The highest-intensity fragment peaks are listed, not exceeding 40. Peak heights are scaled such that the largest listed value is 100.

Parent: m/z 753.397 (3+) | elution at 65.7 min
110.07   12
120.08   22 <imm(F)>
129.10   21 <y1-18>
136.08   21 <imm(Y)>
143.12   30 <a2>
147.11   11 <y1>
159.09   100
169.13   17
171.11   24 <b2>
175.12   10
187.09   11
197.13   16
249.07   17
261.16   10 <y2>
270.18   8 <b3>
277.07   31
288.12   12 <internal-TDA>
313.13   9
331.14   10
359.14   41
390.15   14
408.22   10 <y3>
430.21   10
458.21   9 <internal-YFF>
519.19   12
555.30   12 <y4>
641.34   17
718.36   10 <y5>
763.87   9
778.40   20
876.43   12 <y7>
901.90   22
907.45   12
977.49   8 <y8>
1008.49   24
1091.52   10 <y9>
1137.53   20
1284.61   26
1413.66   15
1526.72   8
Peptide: GIVTDAITTPVVNTSAYFFNK, probability 99%
Modifications: none | Theoretical neutral mass: 2257.1630 Da | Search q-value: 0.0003 | Measured neutral mass: 2257.169 Da | Stretches of unproven order: G1-I2, T4-V12, S15-A16

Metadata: Peptides were generated by digestion with trypsin. The fragmentation method was HCD.